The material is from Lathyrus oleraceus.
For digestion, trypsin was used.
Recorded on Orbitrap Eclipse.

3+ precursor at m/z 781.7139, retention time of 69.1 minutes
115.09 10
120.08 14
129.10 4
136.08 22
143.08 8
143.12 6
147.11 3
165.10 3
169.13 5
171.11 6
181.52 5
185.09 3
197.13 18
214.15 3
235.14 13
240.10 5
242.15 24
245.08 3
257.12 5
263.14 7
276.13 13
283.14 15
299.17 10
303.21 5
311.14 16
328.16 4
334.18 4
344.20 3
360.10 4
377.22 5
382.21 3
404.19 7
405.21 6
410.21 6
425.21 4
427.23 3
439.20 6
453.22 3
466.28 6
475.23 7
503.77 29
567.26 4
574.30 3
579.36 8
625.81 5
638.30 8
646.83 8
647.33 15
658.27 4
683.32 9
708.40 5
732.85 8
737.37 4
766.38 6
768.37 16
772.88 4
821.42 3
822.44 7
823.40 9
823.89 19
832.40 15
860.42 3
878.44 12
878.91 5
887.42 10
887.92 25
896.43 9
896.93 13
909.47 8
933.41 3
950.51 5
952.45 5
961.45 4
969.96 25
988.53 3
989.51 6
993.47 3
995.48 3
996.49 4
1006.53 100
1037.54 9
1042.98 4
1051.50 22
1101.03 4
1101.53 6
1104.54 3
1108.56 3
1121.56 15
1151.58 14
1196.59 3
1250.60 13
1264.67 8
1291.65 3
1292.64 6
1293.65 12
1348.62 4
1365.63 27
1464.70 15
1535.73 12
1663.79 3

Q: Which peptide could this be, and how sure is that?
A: AAVYFQQAVDEDPSNELYRK - very high

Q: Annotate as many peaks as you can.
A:
- 115.09: a2
- 120.08: F immonium
- 129.10: y1-H2O
- 136.08: Y immonium
- 143.08: b2
- 143.12: AV-CO internal
- 147.11: y1
- 171.11: AV internal
- 185.09: PS internal
- 214.15: a3
- 235.14: VY-CO internal
- 242.15: b3
- 245.08: DE internal
- 257.12: QQ internal
- 263.14: VY internal
- 276.13: FQ internal
- 283.14: YF-CO internal
- 299.17: QAV internal
- 303.21: y2
- 311.14: YF internal
- 328.16: QQA internal
- 334.18: AVY internal
- 360.10: DED internal
- 377.22: a4
- 404.19: FQQ internal
- 405.21: b4
- 410.21: VYF internal
- 427.23: QQAV internal
- 439.20: YFQ internal
- 466.28: y3
- 475.23: FQQA internal
- 503.77: y8^2
- 567.26: YFQQ internal
- 579.36: y4
- 625.81: y10^2
- 683.32: y11^2
- 708.40: y5
- 732.85: y12^2
- 768.37: y13^2
- 822.44: y6
- 823.40: y14-H2O^2
- 823.89: y14-NH3^2
- 832.40: y14^2
- 887.42: y15-H2O^2
- 887.92: y15-NH3^2
- 896.43: y15^2
- 896.93: y15^2 iso1
- 909.47: y7
- 961.45: y16-NH3^2
- 969.96: y16^2
- 988.53: y8-H2O
- 989.51: y8-NH3
- 1006.53: y8
- 1042.98: y17-NH3^2
- 1051.50: y17^2
- 1101.03: y18^2
- 1101.53: y18^2 iso1
- 1104.54: y9-NH3
- 1121.56: y9
- 1250.60: y10
- 1348.62: y11-NH3
- 1365.63: y11
- 1464.70: y12
- 1535.73: y13
- 1663.79: y14

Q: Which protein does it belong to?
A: Guanine nucleotide-binding protein alpha subunit (KIW84_042485, A0A9D4XCN1, Pisum sativum), residues 200 to 219; number of other genes with the same peptide: 1.